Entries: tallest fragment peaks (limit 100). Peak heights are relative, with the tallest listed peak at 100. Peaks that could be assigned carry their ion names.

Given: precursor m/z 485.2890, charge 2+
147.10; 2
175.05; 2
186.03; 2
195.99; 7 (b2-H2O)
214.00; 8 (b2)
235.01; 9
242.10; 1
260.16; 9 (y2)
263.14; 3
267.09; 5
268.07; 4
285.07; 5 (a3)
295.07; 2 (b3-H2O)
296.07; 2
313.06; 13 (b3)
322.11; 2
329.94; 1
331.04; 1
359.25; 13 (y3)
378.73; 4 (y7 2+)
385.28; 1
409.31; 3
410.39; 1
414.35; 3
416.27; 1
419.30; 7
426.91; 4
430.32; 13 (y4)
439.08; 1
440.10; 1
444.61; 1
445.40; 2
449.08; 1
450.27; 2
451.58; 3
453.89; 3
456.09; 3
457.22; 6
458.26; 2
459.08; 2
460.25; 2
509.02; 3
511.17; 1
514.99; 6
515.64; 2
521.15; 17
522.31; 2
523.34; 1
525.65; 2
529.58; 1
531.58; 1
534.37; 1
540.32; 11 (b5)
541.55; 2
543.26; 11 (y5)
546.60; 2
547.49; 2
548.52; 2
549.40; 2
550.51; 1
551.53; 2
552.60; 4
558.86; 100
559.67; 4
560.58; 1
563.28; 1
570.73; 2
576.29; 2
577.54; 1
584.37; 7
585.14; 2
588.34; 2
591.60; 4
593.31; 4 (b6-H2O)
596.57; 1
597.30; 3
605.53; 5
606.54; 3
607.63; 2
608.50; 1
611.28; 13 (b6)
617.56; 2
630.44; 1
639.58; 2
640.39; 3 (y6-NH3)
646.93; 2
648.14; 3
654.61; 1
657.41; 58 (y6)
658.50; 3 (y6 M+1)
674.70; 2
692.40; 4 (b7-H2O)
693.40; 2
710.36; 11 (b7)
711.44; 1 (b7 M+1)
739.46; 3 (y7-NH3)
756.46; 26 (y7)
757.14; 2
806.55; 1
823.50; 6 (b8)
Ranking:
#1 [Formyl]-NAVNLAVLK, good
Modified residues: formylation on the N-terminus; Matched intensity: 43%; Measured neutral mass: 968.563 Da

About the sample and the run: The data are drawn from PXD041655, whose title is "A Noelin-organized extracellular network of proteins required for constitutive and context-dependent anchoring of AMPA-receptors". The study's record names Mus musculus and Rattus norvegicus. The protease used was trypsin. Spectra were acquired by CID fragmentation. Fragment m/z values are accurate only to about 0.5.